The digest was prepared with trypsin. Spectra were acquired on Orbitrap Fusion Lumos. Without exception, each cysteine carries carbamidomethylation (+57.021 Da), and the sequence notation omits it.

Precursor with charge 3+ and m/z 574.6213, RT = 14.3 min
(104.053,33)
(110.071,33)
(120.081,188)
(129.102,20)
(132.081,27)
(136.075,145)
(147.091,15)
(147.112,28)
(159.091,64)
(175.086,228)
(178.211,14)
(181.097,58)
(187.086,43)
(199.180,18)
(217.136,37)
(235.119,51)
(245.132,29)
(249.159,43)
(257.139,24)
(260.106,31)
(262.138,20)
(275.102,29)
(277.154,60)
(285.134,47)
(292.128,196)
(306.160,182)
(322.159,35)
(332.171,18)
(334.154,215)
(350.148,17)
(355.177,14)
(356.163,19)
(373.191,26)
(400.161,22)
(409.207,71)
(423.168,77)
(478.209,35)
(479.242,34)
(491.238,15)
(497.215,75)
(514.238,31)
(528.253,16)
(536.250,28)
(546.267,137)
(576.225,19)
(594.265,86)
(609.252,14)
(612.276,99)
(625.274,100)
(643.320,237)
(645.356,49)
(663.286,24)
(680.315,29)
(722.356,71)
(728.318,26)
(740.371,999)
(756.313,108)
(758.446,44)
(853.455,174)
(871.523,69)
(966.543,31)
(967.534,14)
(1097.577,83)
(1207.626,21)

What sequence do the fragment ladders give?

For the precursor at m/z 574.6213 in charge state 3+, the neutral mass is 1720.842 Da.

y fragments, read from the C-terminus, starting with one water and one proton (19.018):
y1 147.112: +128.094 = K
y2 262.138: +115.026 = D
y3 409.207: +147.069 = F
y4 546.267: +137.060 = H
y5 643.320: +97.053 = P
y6 740.371: +97.051 = P
y7 853.455: +113.084 = L/I
y8 966.543: +113.088 = L/I
y9 1097.577: +131.034 = M
Last y ion to MH+: 624.27 = a gap that this step does not resolve

b ladder from the N-terminus, baseline proton = 1.007:
b2 334.154: +333.147 = a gap, perhaps F + W
b3 497.215: +163.061 = Y
b4 625.274: +128.059 = Q
b5 756.313: +131.039 = M

These steps get as far as [gap 333.147]YQMLLPPHFDK, leaving the gaps open. Leu and Ile weigh the same, so both are written L.

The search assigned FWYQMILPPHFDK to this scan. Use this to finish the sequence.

333.147 = FW (calculated 333.148)
The peptide's calculated mass is 1720.844 Da.

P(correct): 99%
Ions assigned: y6 = 740.37 | y5 = 643.32 | b2 = 334.15 | int. YQ = 292.13 | immonium F = 120.08 | a2 = 306.16 | y7 = 853.46 | immonium Y = 136.08 | y4 = 546.27 | b5 = 756.31 | b4 = 625.27 | int. PPHFD = 594.27 | y9 = 1097.58 | int. YQM = 423.17 | b3 = 497.22 | y3 = 409.21 | y6-H2O = 722.36 | immonium W = 159.09 | int. PH = 235.12 | int. HF = 285.13 | int. MI-CO = 217.14 | int. WYQ = 478.21 | y5++ = 322.16 | immonium M = 104.05 | immonium H = 110.07 | y8 = 966.54 | int. QM = 260.11 | int. MI = 245.13 | y1 = 147.11 | int. YQMI = 536.25 | int. QMI = 373.19 | a5 = 728.32 | int. HF-CO = 257.14 | int. HFD = 400.16 | y10-H2O = 1207.63 | y1-H2O = 129.10 | y2 = 262.14 | int. PPH = 332.17 | int. WY = 350.15 | y4-H2O = 528.25